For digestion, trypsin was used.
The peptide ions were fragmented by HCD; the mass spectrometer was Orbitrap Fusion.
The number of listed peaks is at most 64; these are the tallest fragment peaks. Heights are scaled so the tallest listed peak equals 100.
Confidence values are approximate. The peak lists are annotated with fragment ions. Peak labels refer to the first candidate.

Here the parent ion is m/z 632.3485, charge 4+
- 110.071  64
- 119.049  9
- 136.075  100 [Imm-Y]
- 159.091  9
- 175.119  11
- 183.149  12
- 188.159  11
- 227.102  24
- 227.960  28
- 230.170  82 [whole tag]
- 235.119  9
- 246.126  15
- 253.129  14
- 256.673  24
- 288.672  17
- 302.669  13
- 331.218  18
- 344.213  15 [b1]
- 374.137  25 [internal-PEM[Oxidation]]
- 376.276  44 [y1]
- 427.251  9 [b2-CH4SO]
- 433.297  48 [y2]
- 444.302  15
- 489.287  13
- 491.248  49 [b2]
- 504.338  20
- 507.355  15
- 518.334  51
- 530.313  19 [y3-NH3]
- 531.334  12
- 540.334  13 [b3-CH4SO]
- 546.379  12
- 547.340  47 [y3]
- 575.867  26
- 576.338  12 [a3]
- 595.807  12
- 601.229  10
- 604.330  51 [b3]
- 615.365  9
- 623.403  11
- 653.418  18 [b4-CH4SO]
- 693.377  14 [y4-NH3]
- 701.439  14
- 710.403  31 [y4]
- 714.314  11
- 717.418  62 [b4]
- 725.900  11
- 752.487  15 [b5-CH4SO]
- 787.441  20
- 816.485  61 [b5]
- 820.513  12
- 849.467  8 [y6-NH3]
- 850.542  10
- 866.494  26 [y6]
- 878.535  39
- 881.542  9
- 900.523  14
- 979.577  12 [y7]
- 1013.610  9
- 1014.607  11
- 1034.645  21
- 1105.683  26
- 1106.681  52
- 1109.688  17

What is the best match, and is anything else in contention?
  [TMT6plex]-NM[Oxidation]IIVPEM[Oxidation]TGSIIGVYNGK[TMT6plex] | high, 99%

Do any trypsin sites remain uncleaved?
None.

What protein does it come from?
40S ribosomal protein S15 (RpS15, Q7JZW2), residues 85 to 103.

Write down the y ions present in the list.
y1, y2, y3, y4, y6 and y7.

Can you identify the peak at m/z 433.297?
m/z 433.297 is labelled y2, which refers to the last 2 residues (GK), charge 1+.